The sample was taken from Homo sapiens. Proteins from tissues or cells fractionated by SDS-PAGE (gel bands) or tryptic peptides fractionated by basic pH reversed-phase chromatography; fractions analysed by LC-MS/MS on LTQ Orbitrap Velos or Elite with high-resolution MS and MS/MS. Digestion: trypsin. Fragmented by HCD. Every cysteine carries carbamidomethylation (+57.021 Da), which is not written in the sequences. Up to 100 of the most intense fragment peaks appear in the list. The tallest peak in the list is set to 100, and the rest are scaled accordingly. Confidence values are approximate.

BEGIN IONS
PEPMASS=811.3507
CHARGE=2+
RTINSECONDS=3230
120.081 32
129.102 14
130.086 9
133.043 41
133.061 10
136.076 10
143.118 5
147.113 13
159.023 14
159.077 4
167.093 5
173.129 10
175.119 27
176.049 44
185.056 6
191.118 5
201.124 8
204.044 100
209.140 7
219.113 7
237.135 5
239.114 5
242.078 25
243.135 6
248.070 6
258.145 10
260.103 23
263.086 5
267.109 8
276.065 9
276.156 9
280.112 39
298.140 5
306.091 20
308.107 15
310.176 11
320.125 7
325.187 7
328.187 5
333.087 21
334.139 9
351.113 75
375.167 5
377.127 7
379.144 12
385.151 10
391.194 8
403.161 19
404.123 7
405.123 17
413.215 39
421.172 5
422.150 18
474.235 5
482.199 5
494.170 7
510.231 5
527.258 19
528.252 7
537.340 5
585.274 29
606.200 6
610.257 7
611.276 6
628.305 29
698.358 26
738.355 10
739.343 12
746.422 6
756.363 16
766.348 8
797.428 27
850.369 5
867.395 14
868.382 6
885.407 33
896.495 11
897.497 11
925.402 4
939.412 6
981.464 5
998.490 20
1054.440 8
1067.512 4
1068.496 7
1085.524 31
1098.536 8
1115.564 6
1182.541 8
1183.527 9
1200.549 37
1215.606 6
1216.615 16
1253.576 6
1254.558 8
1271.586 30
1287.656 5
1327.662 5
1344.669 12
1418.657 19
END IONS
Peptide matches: {"(carb)-CFADSLEQTNHEK": "99%"}
Elemental formula: C66H100N20O26S
Calculated monoisotopic mass: 1620.6838 Da
Error: +1.9 ppm
Bonds covered: 12 of 12
Protein's organism: Homo sapiens
Observed mass: 1620.687 Da
Order not fixed by the main ion series: none
Marked peaks:
| m/z | ion |
|---|---|
| 204.044 | b1 |
| 351.113 | b2 |
| 176.049 | a1 |
| 133.043 | C(cam) immonium |
| 413.215 | y3 |
| 1200.549 | y10 |
| 885.407 | y7 |
| 120.081 | F immonium |
| 1085.524 | y9 |
| 1271.586 | y11 |
| 628.305 | y5 |
| 998.490 | y8 |
| 527.258 | y4 |
| 1418.657 | y12 |
| 422.150 | b3 |
| 756.363 | y6 |
| 867.395 | y7-H2O |
| 129.102 | y1-H2O |
| 147.113 | y1 |
| 739.343 | y6-NH3 |
| 258.145 | y2-H2O |
| 738.355 | y6-H2O |
| 173.129 | int SL-CO |
| 276.156 | y2 |
| 334.139 | int FAD |
| 130.086 | y1-NH3 |
| 1183.527 | y10-NH3 |
| 1182.541 | y10-H2O |
| 1254.558 | y11-NH3 |
| 267.109 | int HE |
| 201.124 | int SL |
| 219.113 | int FA |
| 1068.496 | y9-NH3 |
| 243.135 | int LE |
| 606.200 | b5-H2O |
| 611.276 | y5-NH3 |
| 1253.576 | y11-H2O |
| 868.382 | y7-NH3 |
| 191.118 | int FA-CO |
| 981.464 | y8-NH3 |
| 510.231 | y4-NH3 |
| 421.172 | int FADS |
| 482.199 | int TNHE |
| 239.114 | int HE-CO |
| 1067.512 | y9-H2O |